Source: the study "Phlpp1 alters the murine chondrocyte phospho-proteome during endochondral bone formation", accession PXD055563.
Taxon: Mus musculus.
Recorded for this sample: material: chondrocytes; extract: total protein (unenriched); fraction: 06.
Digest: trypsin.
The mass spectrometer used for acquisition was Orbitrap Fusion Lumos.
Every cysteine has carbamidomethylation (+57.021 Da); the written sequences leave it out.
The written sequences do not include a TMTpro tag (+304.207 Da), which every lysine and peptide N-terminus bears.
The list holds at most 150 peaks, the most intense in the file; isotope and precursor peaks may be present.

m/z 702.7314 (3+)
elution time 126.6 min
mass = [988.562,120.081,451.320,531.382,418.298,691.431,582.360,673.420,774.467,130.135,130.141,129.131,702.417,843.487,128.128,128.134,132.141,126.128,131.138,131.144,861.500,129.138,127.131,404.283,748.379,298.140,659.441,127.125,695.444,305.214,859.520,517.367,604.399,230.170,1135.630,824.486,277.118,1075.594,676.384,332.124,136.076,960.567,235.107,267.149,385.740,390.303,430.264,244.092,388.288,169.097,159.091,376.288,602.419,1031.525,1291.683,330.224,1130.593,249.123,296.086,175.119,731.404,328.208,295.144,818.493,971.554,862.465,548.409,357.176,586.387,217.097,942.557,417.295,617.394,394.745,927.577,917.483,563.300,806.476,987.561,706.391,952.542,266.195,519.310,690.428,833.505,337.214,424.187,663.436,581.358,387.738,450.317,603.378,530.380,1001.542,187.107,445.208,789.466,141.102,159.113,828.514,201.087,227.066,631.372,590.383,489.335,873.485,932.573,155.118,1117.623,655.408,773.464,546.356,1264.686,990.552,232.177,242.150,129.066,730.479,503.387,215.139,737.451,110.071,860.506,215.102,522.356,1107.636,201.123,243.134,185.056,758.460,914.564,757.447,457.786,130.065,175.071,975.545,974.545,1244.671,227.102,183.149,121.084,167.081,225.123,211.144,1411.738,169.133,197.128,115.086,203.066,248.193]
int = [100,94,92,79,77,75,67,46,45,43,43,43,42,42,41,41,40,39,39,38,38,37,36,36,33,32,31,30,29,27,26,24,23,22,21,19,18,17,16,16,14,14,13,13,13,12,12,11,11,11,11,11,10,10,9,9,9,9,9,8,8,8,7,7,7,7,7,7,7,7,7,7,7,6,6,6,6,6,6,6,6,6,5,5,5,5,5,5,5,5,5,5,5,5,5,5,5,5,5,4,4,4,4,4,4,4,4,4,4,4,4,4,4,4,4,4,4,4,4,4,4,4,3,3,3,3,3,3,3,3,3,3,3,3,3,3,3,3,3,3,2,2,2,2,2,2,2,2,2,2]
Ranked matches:
#1 VLSSPAEFFELMK, probability 0.99
Modified residues: only the fixed ones; Calculated monoisotopic mass: 2105.1728 Da; Explained intensity: 59%; From protein: CDP-diacylglycerol--glycerol-3-phosphate 3-phosphatidyltransferase, mitochondrial (Pgs1, Q8BHF7); Taxon: Mus musculus; Measured neutral mass: 2105.172 Da
Assignments: b7+ (988.56), imm F (120.08), y1+ (451.32), b4+ (691.43), y2+ (582.36), b4-H2O+ (673.42), reporter ion (130.14), reporter ion (130.14), reporter ion (129.13), reporter ion (128.13), reporter ion (128.13), reporter ion (132.14), reporter ion (126.13), reporter ion (131.14), reporter ion (131.14), reporter ion (129.14), reporter ion (127.13), b1+ (404.28), PAE internal (298.14), reporter ion (127.13), y3+ (695.44), tag ion (305.21), b6+ (859.52), b2+ (517.37), b3+ (604.40), b8+ (1135.63), y4+ (824.49), EF internal (277.12), a7+ (960.57), FF-CO internal (267.15), PA internal (169.10), a1+ (376.29), EF-CO internal (249.12), FF internal (295.14), y5+ (971.55), b3-H2O+ (586.39), y4-H2O+ (806.48), EFF internal (424.19), a4+ (663.44), PAEF internal (445.21), PA-CO internal (141.10), AE internal (201.09), b8-H2O+ (1117.62), b9-H2O+ (1264.69), EL-CO internal (215.14), a8+ (1107.64), LS internal (201.12), EL internal (243.13), SS internal (175.07), imm F isotope (121.08), EL-H2O internal (225.12), b10+ (1411.74)